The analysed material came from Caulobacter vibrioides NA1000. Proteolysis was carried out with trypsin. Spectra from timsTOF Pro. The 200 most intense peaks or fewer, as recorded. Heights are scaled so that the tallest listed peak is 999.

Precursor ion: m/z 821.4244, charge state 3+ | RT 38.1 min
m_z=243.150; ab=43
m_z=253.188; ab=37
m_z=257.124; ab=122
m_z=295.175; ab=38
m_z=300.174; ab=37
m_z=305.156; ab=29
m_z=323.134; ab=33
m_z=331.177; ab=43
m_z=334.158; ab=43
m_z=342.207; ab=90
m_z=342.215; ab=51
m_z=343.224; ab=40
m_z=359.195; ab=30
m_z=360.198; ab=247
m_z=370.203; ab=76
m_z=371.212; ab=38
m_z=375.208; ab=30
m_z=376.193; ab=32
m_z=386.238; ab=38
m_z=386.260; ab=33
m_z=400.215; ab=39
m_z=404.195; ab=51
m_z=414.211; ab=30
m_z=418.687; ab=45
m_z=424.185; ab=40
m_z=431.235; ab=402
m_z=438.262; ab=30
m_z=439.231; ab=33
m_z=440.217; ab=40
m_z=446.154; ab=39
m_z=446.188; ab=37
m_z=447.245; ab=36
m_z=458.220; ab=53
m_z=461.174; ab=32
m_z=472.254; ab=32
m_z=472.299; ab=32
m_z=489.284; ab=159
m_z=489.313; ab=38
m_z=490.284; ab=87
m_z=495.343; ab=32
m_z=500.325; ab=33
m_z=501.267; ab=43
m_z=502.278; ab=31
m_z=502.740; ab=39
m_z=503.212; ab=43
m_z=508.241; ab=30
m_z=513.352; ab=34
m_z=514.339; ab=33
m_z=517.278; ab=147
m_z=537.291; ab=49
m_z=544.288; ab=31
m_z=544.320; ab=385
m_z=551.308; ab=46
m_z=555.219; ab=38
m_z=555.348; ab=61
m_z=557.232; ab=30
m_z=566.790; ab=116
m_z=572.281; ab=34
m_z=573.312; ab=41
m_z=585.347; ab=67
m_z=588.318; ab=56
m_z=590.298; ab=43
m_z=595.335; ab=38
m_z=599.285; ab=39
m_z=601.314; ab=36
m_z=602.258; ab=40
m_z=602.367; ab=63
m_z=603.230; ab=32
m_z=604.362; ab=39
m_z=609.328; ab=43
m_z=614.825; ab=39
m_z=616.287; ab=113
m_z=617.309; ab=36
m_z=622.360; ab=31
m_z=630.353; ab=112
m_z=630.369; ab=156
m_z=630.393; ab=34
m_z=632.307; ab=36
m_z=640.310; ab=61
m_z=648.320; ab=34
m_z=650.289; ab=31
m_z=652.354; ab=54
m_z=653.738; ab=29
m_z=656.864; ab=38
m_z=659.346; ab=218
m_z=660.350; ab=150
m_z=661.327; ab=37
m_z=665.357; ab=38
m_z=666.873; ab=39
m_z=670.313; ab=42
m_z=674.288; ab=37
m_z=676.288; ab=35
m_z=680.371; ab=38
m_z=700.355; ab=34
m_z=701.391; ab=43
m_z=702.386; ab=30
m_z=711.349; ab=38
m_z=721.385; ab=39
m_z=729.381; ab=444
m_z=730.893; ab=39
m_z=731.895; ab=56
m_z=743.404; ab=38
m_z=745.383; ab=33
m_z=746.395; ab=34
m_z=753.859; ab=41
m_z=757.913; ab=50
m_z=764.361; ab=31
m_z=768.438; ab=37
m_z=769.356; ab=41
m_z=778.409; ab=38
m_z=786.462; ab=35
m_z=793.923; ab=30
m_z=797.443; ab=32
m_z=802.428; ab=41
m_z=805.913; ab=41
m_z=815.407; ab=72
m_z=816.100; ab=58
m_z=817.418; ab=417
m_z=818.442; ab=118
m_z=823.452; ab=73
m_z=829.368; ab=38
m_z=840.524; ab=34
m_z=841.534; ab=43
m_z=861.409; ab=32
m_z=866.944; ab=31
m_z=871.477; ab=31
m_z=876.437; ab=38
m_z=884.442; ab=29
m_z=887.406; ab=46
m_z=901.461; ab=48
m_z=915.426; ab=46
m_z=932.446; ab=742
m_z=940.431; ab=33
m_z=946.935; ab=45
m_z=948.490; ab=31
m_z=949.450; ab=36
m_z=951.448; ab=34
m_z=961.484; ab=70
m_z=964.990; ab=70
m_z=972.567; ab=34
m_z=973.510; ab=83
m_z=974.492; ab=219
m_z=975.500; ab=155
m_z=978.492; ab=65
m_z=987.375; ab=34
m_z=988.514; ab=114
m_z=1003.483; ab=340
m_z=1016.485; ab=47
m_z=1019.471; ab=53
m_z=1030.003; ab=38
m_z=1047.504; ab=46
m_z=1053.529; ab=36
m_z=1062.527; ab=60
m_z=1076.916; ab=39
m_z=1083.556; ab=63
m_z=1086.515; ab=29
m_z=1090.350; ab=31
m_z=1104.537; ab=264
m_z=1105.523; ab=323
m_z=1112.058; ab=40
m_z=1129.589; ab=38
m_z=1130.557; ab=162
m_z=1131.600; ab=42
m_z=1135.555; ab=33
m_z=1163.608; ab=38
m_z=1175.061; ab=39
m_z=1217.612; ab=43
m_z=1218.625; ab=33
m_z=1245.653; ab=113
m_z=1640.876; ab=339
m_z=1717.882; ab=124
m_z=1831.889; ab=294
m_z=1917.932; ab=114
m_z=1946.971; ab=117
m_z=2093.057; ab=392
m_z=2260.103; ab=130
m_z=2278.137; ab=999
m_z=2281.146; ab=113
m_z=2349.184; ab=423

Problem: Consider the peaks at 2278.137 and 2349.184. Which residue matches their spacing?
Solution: Between the peaks lies a gap of 71.047, matching alanine (A), for which the residue mass is 71.037.

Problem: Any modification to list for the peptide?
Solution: No, there is none to report.

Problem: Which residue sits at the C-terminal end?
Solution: Arginine, written R.

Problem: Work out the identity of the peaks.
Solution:
ion	m/z
y3+	360.20
y4+	431.24
y5+	544.32
y6+	659.35
y8+	817.42
y9+	932.45
y10+	1003.48
y11+	1104.54
y12+	1217.61
y17+	1717.88
y19++	973.51
y20+	2093.06
y23+	2278.14
y24+	2349.18
b5+	370.20
b6+	517.28
b7+	630.35
b8+	745.38
b10+	988.51
b12++	566.79
b13+	1245.65
b18++	866.94
y4-NH3+	414.21
y8-H2O++	400.22
y9-NH3+	915.43
y9-NH3++	458.22
y11-H2O+	1086.52
y14-H2O++	700.36
y15-NH3++	729.38
y19-NH3++	964.99
y23-H2O+	2260.10
y23-H2O++	1130.56
b13-NH3++	614.83
b15-H2O++	721.39
b20-NH3++	951.45
b24-H2O++	1135.56
a5+	342.22
a6+	489.28
a7+	602.37
precursor-H2O+++	815.41
AGQ internal	257.12
KGSL internal	386.24
a6+ iso1	490.28
y6+ iso1	660.35
y12+ iso1	1218.63

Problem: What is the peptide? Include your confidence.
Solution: LAGGAFIDDKGSLLTADSADIAGQR - 0.99